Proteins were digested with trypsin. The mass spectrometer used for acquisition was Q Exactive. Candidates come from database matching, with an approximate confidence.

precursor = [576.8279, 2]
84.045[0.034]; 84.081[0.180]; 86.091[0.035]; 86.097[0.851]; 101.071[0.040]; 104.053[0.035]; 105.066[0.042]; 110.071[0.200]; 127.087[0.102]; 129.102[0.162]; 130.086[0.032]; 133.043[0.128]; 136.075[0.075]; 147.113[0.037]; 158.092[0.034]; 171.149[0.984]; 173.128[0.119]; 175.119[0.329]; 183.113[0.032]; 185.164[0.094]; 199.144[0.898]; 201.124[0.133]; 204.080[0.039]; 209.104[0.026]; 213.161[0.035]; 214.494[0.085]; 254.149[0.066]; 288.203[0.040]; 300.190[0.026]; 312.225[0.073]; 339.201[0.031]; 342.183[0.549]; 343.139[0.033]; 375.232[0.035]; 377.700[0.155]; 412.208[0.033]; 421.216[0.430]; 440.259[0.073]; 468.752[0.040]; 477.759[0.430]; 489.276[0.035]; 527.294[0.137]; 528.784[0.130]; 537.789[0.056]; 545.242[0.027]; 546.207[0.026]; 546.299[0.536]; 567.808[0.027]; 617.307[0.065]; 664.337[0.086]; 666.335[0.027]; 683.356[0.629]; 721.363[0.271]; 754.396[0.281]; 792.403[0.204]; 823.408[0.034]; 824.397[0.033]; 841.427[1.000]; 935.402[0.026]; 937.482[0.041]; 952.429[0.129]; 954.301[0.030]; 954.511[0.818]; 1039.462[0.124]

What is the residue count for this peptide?
Number of residues: 11.

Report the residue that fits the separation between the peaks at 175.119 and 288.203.
That is a gap of 113.084, so it matches leucine or isoleucine (L/I) (residue mass 113.084).

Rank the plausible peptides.
VVISAHGNSLR
Match probability: 0.99

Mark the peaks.
imm L/I = 86.097; imm H = 110.071; y1-NH3 = 158.092; a2 = 171.149; int IS-CO = 173.128; y1 = 175.119; int IS-H2O = 183.113; int VI-CO = 185.164; b2 = 199.144; int IS = 201.124; int AH = 209.104; int VI = 213.161; y2 = 288.203; int VIS = 300.190; b3 = 312.225; y6++ = 342.183; y3 = 375.232; y7++ = 377.700; y8-H2O++ = 412.208; y8++ = 421.216; y9-H2O++ = 468.752; y9++ = 477.759; y4 = 489.276; y10++ = 527.294; y5 = 546.299; y6-NH3 = 666.335; y6 = 683.356; y7 = 754.396; y8-H2O = 823.408; y8-NH3 = 824.397; y8 = 841.427; y9-NH3 = 937.482; y9 = 954.511

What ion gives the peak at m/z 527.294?
Ion: y10++. m/z: 527.294. Corresponds to the last 10 residues (VISAHGNSLR), charge 2+.